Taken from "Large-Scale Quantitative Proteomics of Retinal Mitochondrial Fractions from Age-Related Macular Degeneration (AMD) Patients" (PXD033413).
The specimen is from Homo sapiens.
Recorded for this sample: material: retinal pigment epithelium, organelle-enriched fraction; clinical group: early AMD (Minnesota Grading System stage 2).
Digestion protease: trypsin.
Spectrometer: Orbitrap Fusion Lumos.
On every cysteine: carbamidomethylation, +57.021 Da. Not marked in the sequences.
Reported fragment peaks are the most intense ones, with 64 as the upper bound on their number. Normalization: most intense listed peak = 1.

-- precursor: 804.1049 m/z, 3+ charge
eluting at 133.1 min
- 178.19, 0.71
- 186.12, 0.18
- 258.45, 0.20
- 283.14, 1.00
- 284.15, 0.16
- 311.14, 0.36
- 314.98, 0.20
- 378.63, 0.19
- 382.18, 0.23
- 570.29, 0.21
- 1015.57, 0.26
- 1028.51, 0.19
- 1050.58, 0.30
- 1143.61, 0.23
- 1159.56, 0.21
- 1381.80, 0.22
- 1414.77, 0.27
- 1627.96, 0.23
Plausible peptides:
- YFATTSIVLFLNKKDVFFEK 90%
Modified residues: none | Calculated mass: 2409.2984 Da | Mass error: -2.3 ppm | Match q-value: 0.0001 | Organism: Homo sapiens | Precursor neutral mass: 2409.293 Da
Marked peaks: 570.29 y4+ | 1414.77 y11+ | 1050.58 y18++ | 311.14 b2+ | 382.18 b3+ | 1143.61 b10+ | 283.14 a2+